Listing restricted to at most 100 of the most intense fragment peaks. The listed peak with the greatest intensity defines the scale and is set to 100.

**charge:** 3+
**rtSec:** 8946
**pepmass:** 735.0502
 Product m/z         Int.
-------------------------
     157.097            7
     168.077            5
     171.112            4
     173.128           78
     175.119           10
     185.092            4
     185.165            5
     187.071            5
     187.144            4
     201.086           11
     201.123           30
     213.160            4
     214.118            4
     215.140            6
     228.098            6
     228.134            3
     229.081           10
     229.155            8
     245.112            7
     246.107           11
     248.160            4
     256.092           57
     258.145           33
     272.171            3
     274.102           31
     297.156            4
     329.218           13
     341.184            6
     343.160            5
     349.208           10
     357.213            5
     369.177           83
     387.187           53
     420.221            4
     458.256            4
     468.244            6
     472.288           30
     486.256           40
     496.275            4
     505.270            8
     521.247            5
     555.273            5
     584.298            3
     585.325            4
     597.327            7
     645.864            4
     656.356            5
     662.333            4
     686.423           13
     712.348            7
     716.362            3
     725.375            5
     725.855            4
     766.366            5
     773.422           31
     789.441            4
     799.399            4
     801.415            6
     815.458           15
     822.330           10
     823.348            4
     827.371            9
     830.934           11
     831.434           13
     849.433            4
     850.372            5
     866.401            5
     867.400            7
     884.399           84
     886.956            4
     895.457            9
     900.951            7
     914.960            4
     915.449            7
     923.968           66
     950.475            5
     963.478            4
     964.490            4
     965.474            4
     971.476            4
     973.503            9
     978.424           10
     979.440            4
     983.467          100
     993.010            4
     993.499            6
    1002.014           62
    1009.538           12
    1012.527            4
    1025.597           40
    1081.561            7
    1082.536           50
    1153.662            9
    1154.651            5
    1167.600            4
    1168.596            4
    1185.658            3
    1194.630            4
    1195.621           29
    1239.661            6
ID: SIGVGEDGPTHQPIETIPSLR (prob. 99%)
Modifications: none
Molecular formula: C95H155N27O33
Precursor error: +0.3 ppm
Matched intensity: 37%
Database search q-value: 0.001
Cleavage: one end was not made by the enzyme
Residues the ladder does not order: S1-I2, G8-T10, P13-I14, T16-I17, S19-L20
Marked peaks:
173.13  a2
175.12  y1
201.12  b2
214.12  GVG internal
228.13  y4-NH3++
258.15  b3
329.22  a4
343.16  GVGE internal
357.21  b4
468.24  QPIE internal
472.29  y4
645.86  y11++
686.42  y6
773.42  y14++
815.46  y7
830.93  y15++
831.43  y15++ isotope
895.46  y16++
914.96  b18++
915.45  y17-NH3++
923.97  y17++
964.49  y18-H2O++
973.50  y18++
993.01  y19-H2O++
993.50  y19-NH3++
1002.01  y19++
1025.60  y9
1153.66  y10

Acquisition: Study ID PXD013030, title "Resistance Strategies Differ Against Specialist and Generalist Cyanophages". Cleavage enzyme: trypsin. The measurements used Q Exactive as the mass spectrometer and HCD for fragmentation.